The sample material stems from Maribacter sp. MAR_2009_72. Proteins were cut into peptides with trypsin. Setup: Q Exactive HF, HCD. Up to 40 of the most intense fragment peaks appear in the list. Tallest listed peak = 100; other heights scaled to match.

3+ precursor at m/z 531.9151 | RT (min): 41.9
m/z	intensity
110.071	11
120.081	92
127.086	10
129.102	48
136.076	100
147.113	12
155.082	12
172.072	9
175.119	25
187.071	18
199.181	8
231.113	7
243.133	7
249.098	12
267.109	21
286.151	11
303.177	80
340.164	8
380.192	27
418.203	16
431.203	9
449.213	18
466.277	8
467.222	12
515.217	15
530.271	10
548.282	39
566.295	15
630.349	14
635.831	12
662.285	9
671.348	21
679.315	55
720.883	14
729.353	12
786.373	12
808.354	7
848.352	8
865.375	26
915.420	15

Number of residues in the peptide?
A total of 13 residues.

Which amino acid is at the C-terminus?
The residue is arginine (R).

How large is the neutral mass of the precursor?
Using (m/z − 1.00728) × 3, the mass is 1592.723 Da.

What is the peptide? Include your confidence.
EHISVYGEFNDQR (almost certain)

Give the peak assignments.
imm(H) (110.071), imm(F) (120.081), imm(Y) (136.076), y(1) (175.119), internal GE (187.071), b(2)-H2O (249.098), b(2) (267.109), y(2)-NH3 (286.151), y(2) (303.177), y(5)++ (340.164), b(3) (380.192), y(3) (418.203), b(4)-H2O (449.213), b(4) (467.222), y(4)-NH3 (515.217), b(5)-H2O (548.282), b(5) (566.295), y(5)-NH3 (662.285), y(5) (679.315), b(6) (729.353), b(7) (786.373), y(6) (808.354), y(7)-NH3 (848.352), y(7) (865.375), b(8) (915.420)

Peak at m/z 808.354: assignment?
For m/z 808.354, the assignment is y(6): the last 6 residues (EFNDQR), charge 1+.